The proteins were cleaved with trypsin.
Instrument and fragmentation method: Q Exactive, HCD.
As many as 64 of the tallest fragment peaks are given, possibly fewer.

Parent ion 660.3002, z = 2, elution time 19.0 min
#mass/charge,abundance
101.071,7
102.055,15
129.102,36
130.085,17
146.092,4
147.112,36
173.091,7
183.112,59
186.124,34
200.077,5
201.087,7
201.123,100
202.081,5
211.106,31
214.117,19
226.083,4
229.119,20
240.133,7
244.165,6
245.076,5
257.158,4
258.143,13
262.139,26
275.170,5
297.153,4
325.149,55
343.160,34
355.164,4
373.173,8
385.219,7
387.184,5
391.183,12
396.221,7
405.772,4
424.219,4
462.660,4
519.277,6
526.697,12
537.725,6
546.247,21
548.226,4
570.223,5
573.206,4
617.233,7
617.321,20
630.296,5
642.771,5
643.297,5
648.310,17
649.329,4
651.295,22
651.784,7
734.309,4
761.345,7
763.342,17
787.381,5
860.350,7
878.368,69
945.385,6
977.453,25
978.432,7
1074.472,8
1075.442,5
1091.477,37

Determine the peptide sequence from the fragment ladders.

A neutral mass of 1318.586 Da follows from the precursor at m/z 660.3002 with charge 2+.

Beginning at water plus a proton (19.018), read the y ions from the C-terminus:
y1 147.112: +128.094 = K
y2 262.139: +115.027 = D
y3 391.183: +129.044 = E
y4 519.277: +128.094 = K
y5 648.310: +129.033 = E
y6 763.342: +115.032 = D
y7 878.368: +115.026 = D
y8 977.453: +99.085 = V
y9 1091.477: +114.024 = N
Last y ion to MH+: 228.12 = a gap, perhaps D + L/I, or E + V

For the b series, read from the N-terminus and start from a proton (1.007):
b2 229.119: +228.112 = a gap, perhaps D + L/I, or E + V, or M + P
b3 343.160: +114.041 = N

That gives [gap 228.112]NVDDEKEDK; these steps do not settle the rest.

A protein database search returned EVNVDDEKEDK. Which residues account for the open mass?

228.112 Da is EV, whose residues add up to 228.111.
Calculated mass 1318.589 Da; observed 1318.586 Da.

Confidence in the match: 99%
Matched peaks:
a_1 102.055
y_1-H2O 129.102
y_1-NH3 130.085
y_1 147.112
internal-VN-CO 186.124
a_2 201.123
b_2-H2O 211.106
internal-VN 214.117
b_2 229.119
internal-EK-H2O 240.133
internal-DE 245.076
internal-EK 258.143
y_2 262.139
b_3-H2O 325.149
b_3 343.160
y_3-H2O 373.173
internal-EKE 387.184
y_3 391.183
b_4-H2O 424.219
y_4 519.277
y_9-NH3++ 537.725
y_9++ 546.247
y_5 648.310
prec-H2O++ 651.295
prec-NH3++ 651.784
y_6 763.342
y_7-H2O 860.350
y_7 878.368
y_8 977.453
y_9-NH3 1074.472
y_9 1091.477